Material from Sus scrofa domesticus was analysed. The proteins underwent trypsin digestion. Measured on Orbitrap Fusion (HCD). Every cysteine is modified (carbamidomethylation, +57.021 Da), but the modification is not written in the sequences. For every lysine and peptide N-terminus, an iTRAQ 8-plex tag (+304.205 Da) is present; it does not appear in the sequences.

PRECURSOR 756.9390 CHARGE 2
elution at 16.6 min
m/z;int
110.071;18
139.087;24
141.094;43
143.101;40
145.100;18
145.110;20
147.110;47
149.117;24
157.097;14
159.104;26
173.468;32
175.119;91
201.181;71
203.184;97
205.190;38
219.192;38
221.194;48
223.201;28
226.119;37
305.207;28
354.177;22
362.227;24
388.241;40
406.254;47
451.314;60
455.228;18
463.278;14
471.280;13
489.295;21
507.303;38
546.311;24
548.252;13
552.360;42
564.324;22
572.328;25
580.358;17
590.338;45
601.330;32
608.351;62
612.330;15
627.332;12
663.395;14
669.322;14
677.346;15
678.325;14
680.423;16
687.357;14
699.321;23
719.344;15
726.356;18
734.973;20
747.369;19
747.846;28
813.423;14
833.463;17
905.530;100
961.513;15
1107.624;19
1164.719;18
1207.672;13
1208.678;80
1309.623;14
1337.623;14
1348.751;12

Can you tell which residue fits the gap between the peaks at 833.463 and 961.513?
The gap amounts to 128.050; the matching residue is glutamine (Q) at residue mass 128.059.

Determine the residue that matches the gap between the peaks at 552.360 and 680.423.
gap=128.063; residue=glutamine (Q); residue mass=128.059

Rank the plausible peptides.
TTTPQQTK [99%]

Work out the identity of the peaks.
451.314 → y1+
552.360 → y2+
680.423 → y3+
905.530 → y5+
1107.624 → y7+
406.254 → b1+
507.303 → b2+
608.351 → b3+
833.463 → b5+
961.513 → b6+
663.395 → y3-NH3+
489.295 → b2-H2O+
590.338 → b3-H2O+
580.358 → a3+
354.177 → internal PQQ